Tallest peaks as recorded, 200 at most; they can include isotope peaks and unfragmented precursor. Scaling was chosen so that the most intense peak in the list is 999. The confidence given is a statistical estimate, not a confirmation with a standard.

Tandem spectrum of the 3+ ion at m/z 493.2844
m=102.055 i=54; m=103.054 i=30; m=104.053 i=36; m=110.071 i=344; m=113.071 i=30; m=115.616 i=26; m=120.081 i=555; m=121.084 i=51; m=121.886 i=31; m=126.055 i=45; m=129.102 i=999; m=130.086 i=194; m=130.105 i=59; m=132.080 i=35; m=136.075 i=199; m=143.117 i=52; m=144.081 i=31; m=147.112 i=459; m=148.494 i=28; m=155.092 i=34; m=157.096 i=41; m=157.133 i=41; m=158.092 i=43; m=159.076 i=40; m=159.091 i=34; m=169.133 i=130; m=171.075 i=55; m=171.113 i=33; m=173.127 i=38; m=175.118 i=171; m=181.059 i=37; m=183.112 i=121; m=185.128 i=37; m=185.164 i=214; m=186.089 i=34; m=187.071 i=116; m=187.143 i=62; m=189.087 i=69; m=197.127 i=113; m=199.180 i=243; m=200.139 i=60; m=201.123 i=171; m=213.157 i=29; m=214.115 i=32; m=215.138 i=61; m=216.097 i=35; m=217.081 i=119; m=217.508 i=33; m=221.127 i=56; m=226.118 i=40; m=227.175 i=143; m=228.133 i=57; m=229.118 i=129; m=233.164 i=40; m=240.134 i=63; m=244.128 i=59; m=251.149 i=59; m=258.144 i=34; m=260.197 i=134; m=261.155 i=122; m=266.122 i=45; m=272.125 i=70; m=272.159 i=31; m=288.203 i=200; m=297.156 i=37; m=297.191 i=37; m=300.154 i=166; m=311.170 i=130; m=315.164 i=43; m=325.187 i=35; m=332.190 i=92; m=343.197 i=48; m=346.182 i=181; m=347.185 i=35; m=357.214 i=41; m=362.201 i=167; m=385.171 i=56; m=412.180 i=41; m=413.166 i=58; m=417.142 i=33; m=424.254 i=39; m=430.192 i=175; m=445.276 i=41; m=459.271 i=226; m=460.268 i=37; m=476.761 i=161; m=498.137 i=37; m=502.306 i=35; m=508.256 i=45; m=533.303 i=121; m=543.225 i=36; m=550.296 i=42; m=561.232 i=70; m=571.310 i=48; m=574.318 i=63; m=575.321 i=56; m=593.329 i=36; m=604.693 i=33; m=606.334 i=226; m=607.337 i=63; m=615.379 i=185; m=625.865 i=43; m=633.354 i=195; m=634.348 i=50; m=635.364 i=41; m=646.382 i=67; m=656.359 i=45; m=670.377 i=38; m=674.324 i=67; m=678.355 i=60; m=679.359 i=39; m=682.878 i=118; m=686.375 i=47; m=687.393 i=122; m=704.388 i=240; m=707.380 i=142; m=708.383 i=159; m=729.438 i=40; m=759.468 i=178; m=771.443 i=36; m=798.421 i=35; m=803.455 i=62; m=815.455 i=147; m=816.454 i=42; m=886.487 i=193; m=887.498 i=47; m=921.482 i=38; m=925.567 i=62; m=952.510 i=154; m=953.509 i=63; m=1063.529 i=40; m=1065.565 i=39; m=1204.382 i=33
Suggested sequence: IDALLHQIELGQK, 99%
Chemical formula: C66H112N18O20 | Bonds covered: 11 of 12 | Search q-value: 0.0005 | Stretches of unproven order: G11-Q12
Annotation:
imm. E 102.055
imm. H 110.071
y1-H2O+ 129.102
y1-NH3+ 130.086
y1-H2O+ isotope 130.105
y1+ 147.112
a2+ 201.123
b2+ 229.118
y2-NH3+ 258.144
a3+ 272.159
b3+ 300.154
y3-NH3+ 315.164
y3+ 332.190
y4+ 445.276
y8++ 476.761
y9++ 533.303
y5+ 574.318
b11-H2O++ 593.329
y6-NH3+ 670.377
y12++ 682.878
y6+ 687.393
y7-NH3+ 798.421
y7+ 815.455
y7+ isotope 816.454
y8+ 952.510
y8+ isotope 953.509

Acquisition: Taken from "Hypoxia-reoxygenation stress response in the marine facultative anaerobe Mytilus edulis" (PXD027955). Derived from Mytilus edulis. Conditions of this sample: material: digestive gland mitochondria; extract: phosphoprotein enrichment; treatment: hypoxia-reoxygenation (10 min anoxia, 15 min reoxygenation). Proteolysis was carried out with trypsin. The instrument used was Q Exactive.